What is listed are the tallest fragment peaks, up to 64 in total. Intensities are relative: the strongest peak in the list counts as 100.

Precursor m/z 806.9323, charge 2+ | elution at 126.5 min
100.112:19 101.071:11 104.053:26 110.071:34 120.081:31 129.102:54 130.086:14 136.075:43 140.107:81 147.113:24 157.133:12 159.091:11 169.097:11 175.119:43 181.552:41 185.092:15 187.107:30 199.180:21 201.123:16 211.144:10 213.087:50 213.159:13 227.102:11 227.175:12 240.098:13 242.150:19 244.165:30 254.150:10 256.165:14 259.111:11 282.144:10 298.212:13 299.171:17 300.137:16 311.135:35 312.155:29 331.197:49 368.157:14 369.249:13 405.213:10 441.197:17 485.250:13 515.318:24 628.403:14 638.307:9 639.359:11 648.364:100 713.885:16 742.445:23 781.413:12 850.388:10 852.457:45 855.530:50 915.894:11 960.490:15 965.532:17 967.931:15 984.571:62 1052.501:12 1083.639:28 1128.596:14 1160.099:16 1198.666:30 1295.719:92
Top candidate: VSMPDVELNLK[Propionyl]SPK
ID confidence: strong
Close rivals: none
Modified residues: propionylation on K11 | Intensity explained: 52% | Cleavages seen: 12 of 13 | Protein: Neuroblast differentiation-associated protein AHNAK (AHNAK, Q09666) | Residues: 3415-3428 | Observed mass: 1611.850 Da | Order not shown by the fragments: V1-S2
Interpreted peaks: {"147.113": "y1", "244.165": "y2", "331.197": "y3", "515.318": "y4", "628.403": "y5", "742.445": "y6", "855.530": "y7", "984.571": "y8", "1083.639": "y9", "1198.666": "y10", "1295.719": "y11", "648.364": "y11²⁺", "713.885": "y12²⁺", "187.107": "b2", "129.102": "y1-H2O", "130.086": "y1-NH3", "639.359": "y11-H2O²⁺", "169.097": "b2-H2O", "300.137": "b3-H2O", "185.092": "int SP", "213.087": "int PD", "298.212": "int LK[Propionyl]", "312.155": "int PDV", "441.197": "int PDVE", "104.053": "imm M"}

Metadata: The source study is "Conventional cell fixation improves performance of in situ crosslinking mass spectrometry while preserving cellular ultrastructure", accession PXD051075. Species in the dataset: Escherichia coli and Homo sapiens. The sample: strain: A549; material: cells; treatment: 4% formaldehyde fixation; dose: 1 mM labeling reagent; time: 30 min labeling; medium: Ham's F-12K with 10% FBS. The enzyme used for digestion was trypsin. Mass spectrometer: Orbitrap Eclipse. Fragmentation method: HCD.